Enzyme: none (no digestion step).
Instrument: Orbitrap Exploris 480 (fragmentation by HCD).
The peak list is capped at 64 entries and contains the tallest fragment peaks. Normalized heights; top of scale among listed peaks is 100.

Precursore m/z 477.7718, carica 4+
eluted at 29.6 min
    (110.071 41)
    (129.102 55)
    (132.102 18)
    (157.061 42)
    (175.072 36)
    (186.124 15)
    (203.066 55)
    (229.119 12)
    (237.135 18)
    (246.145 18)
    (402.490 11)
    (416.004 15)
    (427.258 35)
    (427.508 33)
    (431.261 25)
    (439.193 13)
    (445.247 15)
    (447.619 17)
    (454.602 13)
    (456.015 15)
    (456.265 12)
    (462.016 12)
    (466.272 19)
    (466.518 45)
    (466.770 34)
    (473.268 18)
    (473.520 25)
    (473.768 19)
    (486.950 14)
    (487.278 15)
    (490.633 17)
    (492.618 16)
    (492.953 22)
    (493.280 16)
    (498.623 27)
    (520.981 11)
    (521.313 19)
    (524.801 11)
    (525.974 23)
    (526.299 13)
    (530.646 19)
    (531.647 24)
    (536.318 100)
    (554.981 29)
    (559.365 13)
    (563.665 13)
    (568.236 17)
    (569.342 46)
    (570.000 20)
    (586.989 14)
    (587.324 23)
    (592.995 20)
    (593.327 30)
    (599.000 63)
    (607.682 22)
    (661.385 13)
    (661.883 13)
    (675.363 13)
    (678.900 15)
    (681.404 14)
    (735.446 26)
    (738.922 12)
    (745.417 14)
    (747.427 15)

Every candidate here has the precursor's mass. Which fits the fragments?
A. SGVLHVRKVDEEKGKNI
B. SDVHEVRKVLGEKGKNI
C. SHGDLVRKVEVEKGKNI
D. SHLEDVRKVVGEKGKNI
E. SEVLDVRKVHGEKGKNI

Answer B: SDVHEVRKVLGEKGKNI. For the b and y ions, the match counts are 9 for A, 17 for B, 9 for C, 10 for D and 11 for E.

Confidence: 99%
Fragment assignments:
y14³⁺	536.318
b2	203.066
y15³⁺	569.342
imm. H	110.071
a2	175.072
y15⁴⁺	427.258
y15⁴⁺+i	427.508
b16³⁺+i	593.327
b15³⁺	554.981
y13²⁺	735.446
p-NH3⁴⁺	473.520
y4	431.261
y16³⁺	607.682
b16³⁺	592.995
p-NH3⁴⁺+i	473.768
y2	246.145
internal-VH	237.135
p-H2O⁴⁺	473.268
y1	132.102
y13³⁺	490.633
y12³⁺	447.619
b5	568.236
b13³⁺	493.280
internal-KG	186.124
y16⁴⁺	456.015
y7	745.417
b4	439.193
b12²⁺	675.363
y16⁴⁺+i	456.265
y2-NH3	229.119
y14⁴⁺	402.490